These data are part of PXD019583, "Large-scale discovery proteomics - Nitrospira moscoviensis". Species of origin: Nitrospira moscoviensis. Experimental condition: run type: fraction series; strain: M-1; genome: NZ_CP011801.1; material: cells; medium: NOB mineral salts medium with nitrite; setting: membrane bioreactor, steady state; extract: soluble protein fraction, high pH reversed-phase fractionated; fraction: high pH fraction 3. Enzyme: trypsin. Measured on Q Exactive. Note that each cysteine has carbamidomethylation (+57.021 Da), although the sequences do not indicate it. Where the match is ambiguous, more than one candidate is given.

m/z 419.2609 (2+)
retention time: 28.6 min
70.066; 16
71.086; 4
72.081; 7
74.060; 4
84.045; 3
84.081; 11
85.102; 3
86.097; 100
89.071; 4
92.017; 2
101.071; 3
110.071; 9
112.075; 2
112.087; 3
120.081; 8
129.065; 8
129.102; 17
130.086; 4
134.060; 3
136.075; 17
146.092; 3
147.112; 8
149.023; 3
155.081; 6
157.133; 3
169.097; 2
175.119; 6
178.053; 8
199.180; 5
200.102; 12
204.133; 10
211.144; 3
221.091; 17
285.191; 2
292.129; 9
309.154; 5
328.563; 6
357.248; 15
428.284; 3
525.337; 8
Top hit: AGALPAPLK, firm
Theoretical neutral mass: 836.5120 Da; Matched intensity: 58%; Bond coverage: 6 of 8; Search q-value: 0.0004; Protein: Protein translocase subunit SecD (secD, A0A0K2GGE0); Observed mass: 836.507 Da
Explained peaks:
  70.066 imm P
  84.081 imm K-17
  86.097 imm L/I
  101.071 a_2
  129.065 b_2
  129.102 y_1-18
  130.086 y_1-17
  147.112 y_1
  169.097 PA internal
  200.102 b_3
  211.144 LP internal
  357.248 y_3
  428.284 y_4
  525.337 y_5